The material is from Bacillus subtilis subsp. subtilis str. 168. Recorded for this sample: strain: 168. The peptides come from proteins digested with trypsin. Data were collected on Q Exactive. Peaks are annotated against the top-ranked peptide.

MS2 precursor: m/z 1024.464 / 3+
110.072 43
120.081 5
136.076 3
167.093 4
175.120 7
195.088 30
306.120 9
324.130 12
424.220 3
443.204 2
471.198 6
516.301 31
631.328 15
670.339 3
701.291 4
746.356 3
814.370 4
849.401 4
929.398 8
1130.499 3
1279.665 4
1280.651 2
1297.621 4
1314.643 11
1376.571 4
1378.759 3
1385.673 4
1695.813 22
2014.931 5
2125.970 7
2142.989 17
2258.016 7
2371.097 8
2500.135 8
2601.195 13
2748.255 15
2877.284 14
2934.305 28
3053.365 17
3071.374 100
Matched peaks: 3071.37: precursor+ | 110.07: H immonium | 516.30: y4+ | 195.09: b2+ | 2934.31: y25+ | 1695.81: y14+ | 2142.99: y18+ | 631.33: y5+ | 2748.26: y23+ | 2877.28: y24+ | 2601.20: y22+ | 324.13: b3+ | 1314.64: y11+ | 306.12: b3-H2O+ | 2371.10: y20+ | 2500.14: y21+ | 929.40: b8+ | 2125.97: y18-NH3+ | 2258.02: y19+ | 175.12: y1+ | 471.20: b4+ | 2014.93: y17+ | 120.08: F immonium | 814.37: b7+ | 701.29: b6+ | 1297.62: y11-NH3+ | 167.09: a2+ | 1385.67: y12+ | 1376.57: b12+ | 136.08: Y immonium | 746.36: y6+ | 443.20: a4+
Peptide call: HGEFTELDQGFDFYAPQTLEDDQGRR 99%
PTMs: none | Calculated mass: 3070.3693 Da | Share of listed intensity explained: 92% | Organism: Bacillus subtilis